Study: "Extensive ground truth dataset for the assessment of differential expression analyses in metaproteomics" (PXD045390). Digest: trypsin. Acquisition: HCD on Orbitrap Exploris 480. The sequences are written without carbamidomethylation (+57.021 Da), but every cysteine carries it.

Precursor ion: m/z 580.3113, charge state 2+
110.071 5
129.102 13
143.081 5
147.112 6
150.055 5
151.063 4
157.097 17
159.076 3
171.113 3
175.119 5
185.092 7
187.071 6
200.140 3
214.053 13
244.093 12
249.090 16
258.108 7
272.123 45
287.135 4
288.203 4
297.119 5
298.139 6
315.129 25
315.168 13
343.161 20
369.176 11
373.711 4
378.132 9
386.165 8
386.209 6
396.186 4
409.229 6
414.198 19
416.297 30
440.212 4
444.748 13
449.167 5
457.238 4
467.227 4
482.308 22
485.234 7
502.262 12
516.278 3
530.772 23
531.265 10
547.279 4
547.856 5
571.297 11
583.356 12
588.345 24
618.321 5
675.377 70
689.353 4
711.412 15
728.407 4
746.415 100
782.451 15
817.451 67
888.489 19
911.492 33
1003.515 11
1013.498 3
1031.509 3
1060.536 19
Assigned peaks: y1 147.112; y3 416.297; y5 588.345; y6 675.377; y7 746.415; y7++ 373.711; y8 817.451; y8++ 409.229; y9 888.489; y9++ 444.748; y10 1003.515; y10++ 502.262; y11 1060.536; y11++ 530.772; b2 157.097; b3 272.123; b4 343.161; b5 414.198; b6 485.234; b11 1013.498; y7-H2O 728.407; b5-H2O 396.186; b6-H2O 467.227; a2 129.102; a4 315.168; a6 457.238; p-H2O++ 571.297; internal AA 143.081; internal AS 159.076; internal DA 187.071; internal GDA 244.093; internal DAA 258.108; internal AASG 287.135; internal GDAA 315.129
Top candidate: VGDAAASGDLRK
Conf.: fairly high
Modifications: none | Formula: C47H82N16O18 | Calculated monoisotopic mass: 1158.5993 Da | Precursor error: +7.5 ppm | Explained intensity: 72% | Cleavages seen: 9 of 11 | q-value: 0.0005